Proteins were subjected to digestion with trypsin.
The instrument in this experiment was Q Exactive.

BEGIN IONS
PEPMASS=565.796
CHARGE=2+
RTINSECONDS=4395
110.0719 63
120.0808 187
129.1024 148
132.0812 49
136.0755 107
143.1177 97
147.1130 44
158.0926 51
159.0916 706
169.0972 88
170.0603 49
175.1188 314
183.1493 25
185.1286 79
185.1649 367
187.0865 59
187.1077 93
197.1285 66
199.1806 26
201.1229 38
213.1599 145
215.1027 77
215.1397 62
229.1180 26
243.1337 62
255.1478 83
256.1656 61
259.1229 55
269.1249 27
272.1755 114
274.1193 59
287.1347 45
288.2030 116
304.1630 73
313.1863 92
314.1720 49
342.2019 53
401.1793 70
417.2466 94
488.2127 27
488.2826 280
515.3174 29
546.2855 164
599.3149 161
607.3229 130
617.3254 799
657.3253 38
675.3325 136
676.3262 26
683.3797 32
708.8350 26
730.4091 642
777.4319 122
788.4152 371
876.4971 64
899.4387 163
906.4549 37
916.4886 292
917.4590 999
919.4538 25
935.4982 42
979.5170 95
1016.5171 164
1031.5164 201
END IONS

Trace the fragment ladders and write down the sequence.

The 2+ precursor at m/z 565.796 corresponds to a neutral mass of 1129.577 Da.

y ladder, read from the C-terminal end, beginning with water plus a proton (19.018):
y1 175.1188: +156.1010 = R
y2 304.1630: +129.0442 = E
y3 417.2466: +113.0836 = L/I
y4 488.2826: +71.0360 = A
y5 617.3254: +129.0428 = E
y6 730.4091: +113.0837 = L/I
y7 916.4886: +186.0795 = W
y8 1031.5164: +115.0278 = D
MH+ - last y ion: 99.07 = V

Beginning at a proton (1.007), read the b ions from the N-terminus:
b2 215.1027: +214.0954 = a gap that may be D + V (this step gives no order)
b3 401.1793: +186.0766 = W

Match: VDWIEALER, calculated mass 1129.577 Da. These steps cannot tell L from I.

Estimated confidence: near certain
Peak identities: {"175.1188": "y1 +R", "304.1630": "y2 +E", "417.2466": "y3 +L", "488.2826": "y4 +A", "617.3254": "y5 +E", "730.4091": "y6 +I", "916.4886": "y7 +W", "1031.5164": "y8 +D", "215.1027": "b2 +VD", "401.1793": "b3 +W", "158.0926": "y1-NH3", "287.1347": "y2-NH3", "599.3149": "y5-H2O", "187.1077": "a2", "185.1286": "internal AL", "215.1397": "internal IE-CO", "243.1337": "internal IE", "314.1720": "internal IEA", "159.0916": "Imm-W"}